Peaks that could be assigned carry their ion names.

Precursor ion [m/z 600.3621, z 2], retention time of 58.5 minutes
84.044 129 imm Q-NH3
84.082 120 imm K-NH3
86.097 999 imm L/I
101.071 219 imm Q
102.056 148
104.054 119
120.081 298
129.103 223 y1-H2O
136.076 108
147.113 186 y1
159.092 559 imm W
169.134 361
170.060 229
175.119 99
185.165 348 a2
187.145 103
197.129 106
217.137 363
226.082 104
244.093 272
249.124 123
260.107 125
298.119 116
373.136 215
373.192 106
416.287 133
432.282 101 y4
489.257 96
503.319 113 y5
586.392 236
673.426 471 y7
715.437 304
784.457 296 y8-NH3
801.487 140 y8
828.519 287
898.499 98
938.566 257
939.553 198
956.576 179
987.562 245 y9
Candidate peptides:
1) LVWQGIATAIK	0.99
Modified residues: none; Molecular formula: C57H94N14O14; Monoisotopic mass: 1198.7074 Da; Explained intensity: 46%; Bond coverage: 6 of 10; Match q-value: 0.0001; Protein match: DUF115 domain-containing protein (FUT82_10840, A0A0B7GQ11); Observed mass: 1198.710 Da; Stretches of unproven order: L1-V2, G5-I6, T8-I10

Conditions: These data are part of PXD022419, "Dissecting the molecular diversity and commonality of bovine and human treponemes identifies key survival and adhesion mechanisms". Experimental condition: organism: Treponema phagedenis; material: cell pellet. The protease here was trypsin. The mass spectrometer was Q Exactive.